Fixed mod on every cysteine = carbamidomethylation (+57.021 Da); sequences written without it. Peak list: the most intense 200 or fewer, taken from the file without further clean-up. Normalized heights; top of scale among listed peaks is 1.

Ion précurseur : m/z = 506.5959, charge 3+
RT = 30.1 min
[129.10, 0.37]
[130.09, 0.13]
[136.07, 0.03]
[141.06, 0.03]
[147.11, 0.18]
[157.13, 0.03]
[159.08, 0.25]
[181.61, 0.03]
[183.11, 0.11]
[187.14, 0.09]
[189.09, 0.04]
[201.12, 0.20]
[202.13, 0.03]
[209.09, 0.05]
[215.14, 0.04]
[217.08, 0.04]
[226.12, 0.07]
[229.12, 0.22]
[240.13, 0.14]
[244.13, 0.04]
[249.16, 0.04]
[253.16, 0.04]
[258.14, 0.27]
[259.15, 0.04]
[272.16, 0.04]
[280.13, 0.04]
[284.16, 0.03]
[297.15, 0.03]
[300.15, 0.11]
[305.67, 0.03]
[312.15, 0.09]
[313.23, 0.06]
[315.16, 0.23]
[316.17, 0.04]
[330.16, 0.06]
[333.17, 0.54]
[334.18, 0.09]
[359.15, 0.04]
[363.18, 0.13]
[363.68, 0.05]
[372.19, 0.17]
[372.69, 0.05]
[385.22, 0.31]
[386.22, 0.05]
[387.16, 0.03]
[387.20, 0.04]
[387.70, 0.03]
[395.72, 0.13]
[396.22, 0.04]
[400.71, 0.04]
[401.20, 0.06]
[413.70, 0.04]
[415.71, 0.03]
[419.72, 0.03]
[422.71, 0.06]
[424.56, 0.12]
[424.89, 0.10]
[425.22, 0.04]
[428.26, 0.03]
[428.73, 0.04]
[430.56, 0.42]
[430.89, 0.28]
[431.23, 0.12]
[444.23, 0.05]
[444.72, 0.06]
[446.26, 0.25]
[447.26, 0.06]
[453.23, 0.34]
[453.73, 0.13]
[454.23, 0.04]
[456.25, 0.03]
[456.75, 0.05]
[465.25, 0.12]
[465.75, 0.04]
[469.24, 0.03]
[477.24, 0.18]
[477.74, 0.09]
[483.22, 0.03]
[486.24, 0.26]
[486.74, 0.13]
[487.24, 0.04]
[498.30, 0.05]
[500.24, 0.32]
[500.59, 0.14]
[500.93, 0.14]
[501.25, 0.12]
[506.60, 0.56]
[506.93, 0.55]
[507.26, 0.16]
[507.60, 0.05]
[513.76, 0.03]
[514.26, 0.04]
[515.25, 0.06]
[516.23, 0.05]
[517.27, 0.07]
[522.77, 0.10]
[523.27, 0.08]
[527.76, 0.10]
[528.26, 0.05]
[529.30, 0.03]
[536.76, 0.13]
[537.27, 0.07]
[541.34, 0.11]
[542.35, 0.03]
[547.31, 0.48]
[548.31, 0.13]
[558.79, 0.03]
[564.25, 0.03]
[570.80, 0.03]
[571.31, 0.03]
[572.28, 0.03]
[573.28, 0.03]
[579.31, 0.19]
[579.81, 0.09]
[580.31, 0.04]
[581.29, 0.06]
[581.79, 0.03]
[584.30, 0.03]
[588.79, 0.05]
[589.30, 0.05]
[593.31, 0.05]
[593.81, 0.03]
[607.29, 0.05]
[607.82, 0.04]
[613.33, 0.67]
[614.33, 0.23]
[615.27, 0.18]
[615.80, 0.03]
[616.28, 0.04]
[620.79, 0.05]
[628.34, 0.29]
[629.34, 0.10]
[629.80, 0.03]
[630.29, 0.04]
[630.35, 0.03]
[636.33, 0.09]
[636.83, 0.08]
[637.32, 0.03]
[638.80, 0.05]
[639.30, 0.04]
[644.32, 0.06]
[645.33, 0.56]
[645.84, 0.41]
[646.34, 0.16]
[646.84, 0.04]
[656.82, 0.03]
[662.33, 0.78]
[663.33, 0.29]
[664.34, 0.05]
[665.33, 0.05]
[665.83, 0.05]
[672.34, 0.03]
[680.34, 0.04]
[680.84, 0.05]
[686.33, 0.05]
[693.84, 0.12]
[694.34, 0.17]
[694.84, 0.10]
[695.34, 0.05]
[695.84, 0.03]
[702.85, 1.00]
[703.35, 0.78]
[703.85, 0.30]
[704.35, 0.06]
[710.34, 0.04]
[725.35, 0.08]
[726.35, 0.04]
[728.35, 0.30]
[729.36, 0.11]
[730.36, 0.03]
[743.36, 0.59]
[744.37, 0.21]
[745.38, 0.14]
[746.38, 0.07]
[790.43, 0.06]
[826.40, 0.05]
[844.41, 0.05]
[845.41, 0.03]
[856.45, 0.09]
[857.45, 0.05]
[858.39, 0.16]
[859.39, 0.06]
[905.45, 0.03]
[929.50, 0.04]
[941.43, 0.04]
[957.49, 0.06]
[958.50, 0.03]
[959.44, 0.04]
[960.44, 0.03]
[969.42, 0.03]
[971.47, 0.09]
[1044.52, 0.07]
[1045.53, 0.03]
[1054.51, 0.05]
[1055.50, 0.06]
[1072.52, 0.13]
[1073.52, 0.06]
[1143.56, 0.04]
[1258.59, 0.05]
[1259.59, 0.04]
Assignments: y1 147.11, y4 446.26, y10++ 581.29, y13++ 702.85, b2 201.12, b3 258.14, b7 644.32, b9 959.44, b10 1072.52, b11 1143.56, y1-H2O 129.10, y1-NH3 130.09, y2-H2O 244.13, y7-H2O 856.45, y7-H2O++ 428.73, y10-H2O++ 572.28, y13-H2O++ 693.84, y13-NH3++ 694.34, b2-H2O 183.11, b3-H2O 240.13, b9-H2O 941.43, b10-H2O 1054.51, a10 1044.52, precursor-H2O+++ 500.59, precursor+++ 506.60, internal ALD 300.15, internal GVTG 315.16, internal EWIA 500.24, b2 M+1 202.13, b3 M+1 259.15, internal GVTG M+1 316.17, y4 M+1 447.26, precursor-H2O+++ M+1 500.93, internal EWIA M+1 501.25, precursor+++ M+1 506.93, precursor+++ M+2 507.26, precursor+++ M+3 507.60, y10++ M+1 581.79, y13-NH3++ M+1 694.84, y13-NH3++ M+2 695.34, y13-NH3++ M+3 695.84, y13++ M+1 703.35, y13++ M+2 703.85, y13++ M+3 704.35, y7-H2O M+1 857.45, b9 M+1 960.44, a10 M+1 1045.53, b10-H2O M+1 1055.50, b10 M+1 1073.52
Possible peptides:
1) LSGVTGEEWIALDK: 99%
Modified residues: none; Error: -7.5 ppm; Explained intensity: 34%; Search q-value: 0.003; From protein: tRNA (guanosine(18)-2'-O)-methyltransferase TARBP1 (Tarbp1, E9Q368); Neutral mass: 1516.766 Da

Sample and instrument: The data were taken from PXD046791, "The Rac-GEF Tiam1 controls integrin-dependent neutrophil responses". Derived from Mus musculus. The sample: material: neutrophils; treatment: fMLP; bait GST-Rac1-G15A; extract: GST-Rac1-G15A pull-down, high-pH reversed-phase fractions. Protease for the digest: trypsin. Spectra were acquired by HCD fragmentation; the instrument was Orbitrap Fusion Lumos.